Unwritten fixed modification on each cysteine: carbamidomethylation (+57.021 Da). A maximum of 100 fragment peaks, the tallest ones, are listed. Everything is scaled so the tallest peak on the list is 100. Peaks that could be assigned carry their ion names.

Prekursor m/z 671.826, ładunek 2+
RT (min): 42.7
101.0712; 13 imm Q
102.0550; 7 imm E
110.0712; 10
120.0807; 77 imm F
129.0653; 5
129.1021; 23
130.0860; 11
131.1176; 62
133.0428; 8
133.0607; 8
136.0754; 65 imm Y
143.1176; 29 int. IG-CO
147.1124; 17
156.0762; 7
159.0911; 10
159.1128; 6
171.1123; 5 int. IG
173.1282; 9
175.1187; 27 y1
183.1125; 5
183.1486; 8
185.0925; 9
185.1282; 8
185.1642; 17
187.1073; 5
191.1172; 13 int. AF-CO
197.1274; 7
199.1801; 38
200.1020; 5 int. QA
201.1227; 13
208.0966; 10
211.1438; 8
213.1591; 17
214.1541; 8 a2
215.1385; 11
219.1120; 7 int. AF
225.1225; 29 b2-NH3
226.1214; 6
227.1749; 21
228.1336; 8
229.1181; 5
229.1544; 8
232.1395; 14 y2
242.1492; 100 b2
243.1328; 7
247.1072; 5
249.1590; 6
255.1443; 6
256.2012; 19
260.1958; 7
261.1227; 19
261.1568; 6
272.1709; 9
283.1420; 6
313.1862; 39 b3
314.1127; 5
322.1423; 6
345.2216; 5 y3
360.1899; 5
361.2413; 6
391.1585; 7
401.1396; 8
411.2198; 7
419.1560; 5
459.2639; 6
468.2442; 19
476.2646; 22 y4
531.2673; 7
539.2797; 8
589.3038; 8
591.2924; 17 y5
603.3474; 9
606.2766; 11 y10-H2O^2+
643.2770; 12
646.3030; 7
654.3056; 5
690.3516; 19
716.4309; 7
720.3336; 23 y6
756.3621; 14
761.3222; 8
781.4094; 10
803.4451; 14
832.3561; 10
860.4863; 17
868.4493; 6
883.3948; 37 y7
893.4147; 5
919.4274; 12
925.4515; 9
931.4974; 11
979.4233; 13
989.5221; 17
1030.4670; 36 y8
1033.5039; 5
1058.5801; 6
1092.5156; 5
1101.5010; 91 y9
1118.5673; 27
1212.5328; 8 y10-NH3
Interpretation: LQAFYEDMIGR 0.99
Modified residues: none | Monoisotopic mass: 1341.6387 Da | Bond coverage: 9 of 10 | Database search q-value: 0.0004 | Order not shown by the fragments: L1-Q2

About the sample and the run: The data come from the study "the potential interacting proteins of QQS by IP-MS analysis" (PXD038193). The sample material stems from Arabidopsis thaliana. Sample details: material: anthers; time: flower stage 12-15; genotype: wild type; extract: anti-FLAG immunoprecipitation. The protein sample was treated with trypsin for digestion. MS instrument: LTQ | fragmentation: HCD.